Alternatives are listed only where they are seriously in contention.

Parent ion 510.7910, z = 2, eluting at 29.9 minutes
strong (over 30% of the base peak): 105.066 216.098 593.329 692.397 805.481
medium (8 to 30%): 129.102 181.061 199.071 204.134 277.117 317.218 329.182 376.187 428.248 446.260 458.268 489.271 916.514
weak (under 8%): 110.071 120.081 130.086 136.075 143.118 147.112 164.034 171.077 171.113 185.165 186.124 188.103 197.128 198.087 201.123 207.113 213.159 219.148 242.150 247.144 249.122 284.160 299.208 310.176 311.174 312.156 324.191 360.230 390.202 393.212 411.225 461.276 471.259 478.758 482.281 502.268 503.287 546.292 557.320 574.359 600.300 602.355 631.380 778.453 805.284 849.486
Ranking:
- SQLVFELGK (99%)
Theoretical neutral mass: 1019.5651 Da | Bonds covered: 7 of 8 | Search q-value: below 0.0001 | From protein: Transcription termination factor Rho (rho, B2UR37) | Location: 91-99 | Protein's organism: Akkermansia muciniphila | Observed mass: 1019.567 Da
Labelled peaks:
120.081: imm F
129.102: y1-H2O
130.086: y1-NH3
143.118: int LG-CO
147.112: y1
171.113: int LG
185.165: int LV-CO
186.124: y2-H2O
188.103: a2
198.087: b2-H2O
199.071: b2-NH3
204.134: y2
213.159: int LV
216.098: b2
219.148: int VF-CO
242.150: int QL
247.144: int VF
249.122: int FE-CO
277.117: int FE
299.208: y3-H2O
311.174: b3-H2O
312.156: b3-NH3
317.218: y3
329.182: b3
360.230: int LVF
376.187: int VFE
390.202: int FEL
411.225: b4-NH3
428.248: b4
446.260: y4
458.268: y8-H2O^2
489.271: int LVFE
593.329: y5
692.397: y6
805.481: y7
916.514: y8-NH3

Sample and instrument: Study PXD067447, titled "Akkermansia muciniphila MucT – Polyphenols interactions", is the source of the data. The biological source of the sample is Akkermansia muciniphila ATCC BAA-835. Experimental condition: strain: MucT (ATCC BAA-835); material: cells; medium: basal medium; treatment: vehicle control; time: 21 h. The protease used was trypsin. Spectra from Orbitrap Exploris 480, fragmentation method HCD.